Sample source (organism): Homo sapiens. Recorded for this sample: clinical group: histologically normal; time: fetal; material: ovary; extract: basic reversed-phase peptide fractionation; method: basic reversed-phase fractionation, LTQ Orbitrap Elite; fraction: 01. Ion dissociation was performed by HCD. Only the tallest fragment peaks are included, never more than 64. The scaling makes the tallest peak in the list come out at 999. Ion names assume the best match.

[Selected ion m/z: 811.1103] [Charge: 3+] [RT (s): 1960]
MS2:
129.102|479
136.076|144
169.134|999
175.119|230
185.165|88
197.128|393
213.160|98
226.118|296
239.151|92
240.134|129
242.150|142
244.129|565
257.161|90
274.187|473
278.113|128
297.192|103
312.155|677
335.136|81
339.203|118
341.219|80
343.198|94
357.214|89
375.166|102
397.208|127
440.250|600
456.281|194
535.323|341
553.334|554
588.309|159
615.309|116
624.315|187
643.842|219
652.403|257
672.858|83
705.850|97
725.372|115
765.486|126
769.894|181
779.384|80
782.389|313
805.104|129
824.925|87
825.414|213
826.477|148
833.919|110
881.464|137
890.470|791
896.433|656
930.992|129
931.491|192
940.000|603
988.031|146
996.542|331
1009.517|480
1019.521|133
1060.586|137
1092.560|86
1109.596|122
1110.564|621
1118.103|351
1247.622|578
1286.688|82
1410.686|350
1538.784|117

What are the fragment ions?
175.119 -> y1; 274.187 -> y2; 588.309 -> y5; 725.372 -> y6; 782.389 -> y7; 896.433 -> y8; 1009.517 -> y9; 1110.564 -> y10; 1247.622 -> y11; 624.315 -> y11++; 1410.686 -> y12; 705.850 -> y12++; 1538.784 -> y13; 769.894 -> y13++; 833.919 -> y14++; 890.470 -> y15++; 940.000 -> y16++; 996.542 -> y17++; 1060.586 -> y18++; 1118.103 -> y19++; 197.128 -> b2; 312.155 -> b3; 440.250 -> b4; 553.334 -> b5; 652.403 -> b6; 765.486 -> b7; 257.161 -> y2-NH3; 1092.560 -> y10-H2O; 615.309 -> y11-H2O++; 824.925 -> y14-H2O++; 825.414 -> y14-NH3++; 881.464 -> y15-H2O++; 930.992 -> y16-H2O++; 931.491 -> y16-NH3++; 988.031 -> y17-NH3++; 1109.596 -> y19-NH3++; 535.323 -> b5-H2O; 169.134 -> a2; 805.104 -> prec-H2O+++; 185.165 -> int. IV-CO; 213.160 -> int. IV; 242.150 -> int. LQ; 244.129 -> int. DK; 341.219 -> int. VLQ; 343.198 -> int. VDK; 357.214 -> int. DKI; 456.281 -> int. VDKI; 136.076 -> immonium Y

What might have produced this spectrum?
PVDKIVLQKYHTINGHNAEVR
Confidence: 99%
Close rivals: none